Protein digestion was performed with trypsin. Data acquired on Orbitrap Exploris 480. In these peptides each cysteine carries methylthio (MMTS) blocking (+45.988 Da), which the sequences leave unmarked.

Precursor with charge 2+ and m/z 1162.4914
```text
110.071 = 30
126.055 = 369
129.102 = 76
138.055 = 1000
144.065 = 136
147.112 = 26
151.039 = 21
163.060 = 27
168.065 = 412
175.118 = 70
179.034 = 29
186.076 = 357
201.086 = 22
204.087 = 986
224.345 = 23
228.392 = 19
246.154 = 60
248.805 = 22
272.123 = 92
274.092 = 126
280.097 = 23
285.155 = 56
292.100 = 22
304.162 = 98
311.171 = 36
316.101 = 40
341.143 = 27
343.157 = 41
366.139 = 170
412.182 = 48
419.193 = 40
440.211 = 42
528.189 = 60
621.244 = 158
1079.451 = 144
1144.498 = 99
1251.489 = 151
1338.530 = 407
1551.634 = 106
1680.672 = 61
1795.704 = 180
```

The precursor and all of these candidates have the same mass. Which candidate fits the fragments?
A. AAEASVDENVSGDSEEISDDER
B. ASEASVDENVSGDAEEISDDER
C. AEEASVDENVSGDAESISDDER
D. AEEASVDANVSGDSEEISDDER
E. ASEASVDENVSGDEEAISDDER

AAEASVDENVSGDSEEISDDER, listed as A.

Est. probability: 99%
Annotation:
1338.530	y12+
1795.704	y16+
621.244	y5+
1251.489	y11+
1079.451	y9+
1551.634	y14+
304.162	y2+
272.123	b3+
175.118	y1+
1680.672	y15+
412.182	b5-H2O+
343.157	b4+
419.193	y3+